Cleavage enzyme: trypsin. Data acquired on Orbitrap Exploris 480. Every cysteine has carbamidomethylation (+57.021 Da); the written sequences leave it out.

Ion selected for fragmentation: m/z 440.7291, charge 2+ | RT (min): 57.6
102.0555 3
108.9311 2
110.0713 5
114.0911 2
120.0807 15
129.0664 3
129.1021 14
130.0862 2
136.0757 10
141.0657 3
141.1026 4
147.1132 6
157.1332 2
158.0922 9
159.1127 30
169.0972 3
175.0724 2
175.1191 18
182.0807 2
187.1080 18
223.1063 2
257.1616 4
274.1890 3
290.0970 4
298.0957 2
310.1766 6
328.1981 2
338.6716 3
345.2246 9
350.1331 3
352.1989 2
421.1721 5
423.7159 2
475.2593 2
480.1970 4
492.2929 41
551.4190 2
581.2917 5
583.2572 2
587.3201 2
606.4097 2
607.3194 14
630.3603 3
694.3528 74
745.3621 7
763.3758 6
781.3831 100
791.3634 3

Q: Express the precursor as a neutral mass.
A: Computed: 879.444 Da. Method: (m/z − 1.00728) × 2.

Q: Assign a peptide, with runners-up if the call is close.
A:
1. VSSDFAVR: 0.99

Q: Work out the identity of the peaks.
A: 120.0807 Imm-F; 158.0922 y1-17; 159.1127 a2; 169.0972 b2-18; 175.0724 internal SS; 175.1191 y1; 187.1080 b2; 257.1616 y2-17; 274.1890 y2; 290.0970 internal SSD; 328.1981 y3-17; 338.6716 y6-18^2; 345.2246 y3; 350.1331 internal SDF; 421.1721 internal SDFA; 492.2929 y4; 607.3194 y5; 694.3528 y6; 763.3758 y7-18; 781.3831 y7

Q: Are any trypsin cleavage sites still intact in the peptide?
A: None were missed.

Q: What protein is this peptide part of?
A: Small ribosomal subunit protein uS7m (RSM7, P47150), residues 204 to 211.